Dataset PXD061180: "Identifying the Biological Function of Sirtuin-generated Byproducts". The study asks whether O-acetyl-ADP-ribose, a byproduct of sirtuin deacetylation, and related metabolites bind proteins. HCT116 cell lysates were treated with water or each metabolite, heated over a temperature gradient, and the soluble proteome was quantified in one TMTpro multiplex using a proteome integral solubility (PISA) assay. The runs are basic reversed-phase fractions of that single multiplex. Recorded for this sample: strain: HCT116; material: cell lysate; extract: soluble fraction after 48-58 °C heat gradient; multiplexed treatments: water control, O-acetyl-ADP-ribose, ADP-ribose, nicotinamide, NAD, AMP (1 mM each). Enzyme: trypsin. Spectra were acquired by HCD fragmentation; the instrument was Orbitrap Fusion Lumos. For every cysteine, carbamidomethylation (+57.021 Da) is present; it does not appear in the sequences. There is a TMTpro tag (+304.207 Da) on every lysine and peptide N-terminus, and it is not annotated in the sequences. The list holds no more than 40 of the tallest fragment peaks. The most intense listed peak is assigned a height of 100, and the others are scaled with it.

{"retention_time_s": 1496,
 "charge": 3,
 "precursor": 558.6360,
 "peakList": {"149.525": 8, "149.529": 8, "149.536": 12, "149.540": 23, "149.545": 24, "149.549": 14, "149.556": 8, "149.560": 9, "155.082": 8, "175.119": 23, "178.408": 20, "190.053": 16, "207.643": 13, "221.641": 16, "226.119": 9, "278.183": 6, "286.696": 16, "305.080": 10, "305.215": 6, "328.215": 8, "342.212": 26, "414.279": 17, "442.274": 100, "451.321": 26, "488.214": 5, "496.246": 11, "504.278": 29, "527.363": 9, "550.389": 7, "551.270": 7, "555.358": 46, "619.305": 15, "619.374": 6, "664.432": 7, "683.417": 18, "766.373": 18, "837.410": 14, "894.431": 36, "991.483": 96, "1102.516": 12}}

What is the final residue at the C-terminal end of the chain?
Arginine (R)

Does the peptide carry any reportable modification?
Nope.

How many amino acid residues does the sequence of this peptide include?
12 residues.

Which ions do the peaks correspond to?
155.082 (int PG); 175.119 (y1); 221.641 (b1++); 226.119 (int QP); 278.183 (b2++); 305.215 (intact tag); 342.212 (b3++); 414.279 (a1); 442.274 (b1); 488.214 (int PGAFD); 496.246 (y9++); 504.278 (y4); 527.363 (a2); 551.270 (y10-H2O++); 555.358 (b2); 619.305 (y5); 683.417 (b3); 766.373 (y6); 837.410 (y7); 894.431 (y8); 991.483 (y9); 1102.516 (y10-NH3)

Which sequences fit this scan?
1) HIQPGAFDTLDR | 99%